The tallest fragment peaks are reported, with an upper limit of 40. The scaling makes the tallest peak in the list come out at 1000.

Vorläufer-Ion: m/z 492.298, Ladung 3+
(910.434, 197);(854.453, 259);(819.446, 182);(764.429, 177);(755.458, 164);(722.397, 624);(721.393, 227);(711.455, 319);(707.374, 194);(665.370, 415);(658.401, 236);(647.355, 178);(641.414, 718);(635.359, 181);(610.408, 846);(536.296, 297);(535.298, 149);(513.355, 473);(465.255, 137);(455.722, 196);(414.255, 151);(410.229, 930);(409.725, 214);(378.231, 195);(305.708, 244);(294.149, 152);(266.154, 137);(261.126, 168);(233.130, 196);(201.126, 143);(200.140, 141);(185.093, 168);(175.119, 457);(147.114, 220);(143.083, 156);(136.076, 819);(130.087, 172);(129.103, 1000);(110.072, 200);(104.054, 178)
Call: VLDHSLVTPPRIK (prob. 99%)
PTMs: none
Formula: C67H115N19O18
Share of listed intensity explained: 38%
Backbone bonds with an ion: 6 of 12
Taxon: Acididesulfobacillus acetoxydans
Ion assignments:
y1: 147.114
y4: 513.355
y5: 610.408
y5 2+: 305.708
y6: 711.455
b4 2+: 233.130
b6: 665.370
b7: 764.429
y1-H2O: 129.103
y1-NH3: 130.087
y3-NH3 2+: 200.140
b6-H2O: 647.355
immonium H: 110.072

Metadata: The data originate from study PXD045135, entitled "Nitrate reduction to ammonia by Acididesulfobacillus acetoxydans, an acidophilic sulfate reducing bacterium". In terms of species, the sample is from Acididesulfobacillus acetoxydans. Proteolysis: trypsin. Instrument and fragmentation method: Orbitrap Exploris 480, HCD.